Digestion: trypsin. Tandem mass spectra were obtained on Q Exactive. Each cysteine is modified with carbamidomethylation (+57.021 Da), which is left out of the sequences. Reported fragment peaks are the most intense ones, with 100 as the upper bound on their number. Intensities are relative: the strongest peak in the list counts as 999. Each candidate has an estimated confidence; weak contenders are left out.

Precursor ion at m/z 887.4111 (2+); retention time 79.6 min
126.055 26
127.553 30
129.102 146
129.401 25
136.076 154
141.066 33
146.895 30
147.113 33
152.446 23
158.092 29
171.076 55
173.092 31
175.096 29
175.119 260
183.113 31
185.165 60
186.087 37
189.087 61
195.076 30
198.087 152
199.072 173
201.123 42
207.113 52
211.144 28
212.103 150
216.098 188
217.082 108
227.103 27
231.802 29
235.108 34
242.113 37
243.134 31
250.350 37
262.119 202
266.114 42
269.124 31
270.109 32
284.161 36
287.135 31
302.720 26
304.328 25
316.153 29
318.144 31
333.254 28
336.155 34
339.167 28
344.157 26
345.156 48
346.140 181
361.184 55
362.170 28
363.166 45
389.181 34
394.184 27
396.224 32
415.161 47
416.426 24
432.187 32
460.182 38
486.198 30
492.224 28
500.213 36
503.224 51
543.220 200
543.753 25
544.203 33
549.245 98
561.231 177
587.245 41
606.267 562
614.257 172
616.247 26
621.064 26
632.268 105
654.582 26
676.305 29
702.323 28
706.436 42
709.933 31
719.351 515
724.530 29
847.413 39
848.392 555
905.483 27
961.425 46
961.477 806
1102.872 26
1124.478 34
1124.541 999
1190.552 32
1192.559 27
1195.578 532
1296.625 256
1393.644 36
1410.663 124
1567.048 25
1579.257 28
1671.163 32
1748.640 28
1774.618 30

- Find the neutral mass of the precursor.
  1772.808 Da, calculated as (m/z − 1.00728) × 2.

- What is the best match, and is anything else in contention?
  1. ESFNTAYLELGGMGER (firm, 99%)

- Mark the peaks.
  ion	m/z
y1+	175.119
y3+	361.184
y4+	492.224
y5+	549.245
y6+	606.267
y7+	719.351
y8+	848.392
y9+	961.477
y10+	1124.541
y11+	1195.578
y12+	1296.625
y13+	1410.663
b2+	217.082
y1-NH3+	158.092
y2-NH3+	287.135
y3-NH3+	344.157
y7-NH3+	702.323
y13-NH3+	1393.644
b2-H2O+	199.072
b3-H2O+	346.140
b4-H2O+	460.182
b5-H2O+	561.231
b6-H2O+	632.268
a2+	189.087
a3+	336.155
int TA	173.092
int NT-H2O	198.087
int SF-CO	207.113
int NT	216.098
int SF	235.108
int LE	243.134
int FN	262.119
int FNT-H2O	345.156
int FNT	363.166
immonium Y	136.076

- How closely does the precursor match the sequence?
  m/z (calc) = 887.4093; error = +2.1 ppm.